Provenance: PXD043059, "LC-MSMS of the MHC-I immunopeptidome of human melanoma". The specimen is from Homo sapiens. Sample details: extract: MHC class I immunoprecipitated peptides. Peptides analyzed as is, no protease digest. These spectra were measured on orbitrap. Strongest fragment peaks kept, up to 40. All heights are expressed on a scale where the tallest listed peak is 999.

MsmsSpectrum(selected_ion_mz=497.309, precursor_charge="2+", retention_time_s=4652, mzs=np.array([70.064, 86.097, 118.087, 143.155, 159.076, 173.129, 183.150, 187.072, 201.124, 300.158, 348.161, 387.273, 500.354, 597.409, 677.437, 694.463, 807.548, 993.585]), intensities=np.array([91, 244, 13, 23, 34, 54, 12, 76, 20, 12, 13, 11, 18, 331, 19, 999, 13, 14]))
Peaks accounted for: 387.273: y3; 500.354: y4; 597.409: y5; 694.463: y6; 807.548: y7; 187.072: b2; 300.158: b3; 677.437: y6-NH3; 159.076: a2; 70.064: Imm-P; 86.097: Imm-L/I
Peptide call: DALPPIVLR [99%]
Mods: none
Monoisotopic mass: 992.6019 Da
Bond coverage: 5 of 8
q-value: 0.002
Protein match: Winged helix repair factor 1 (WHR1, P49842)
Protein positions: 54-62
Precursor neutral mass: 992.603 Da
Order taken from the database: D1-A2, V7-R9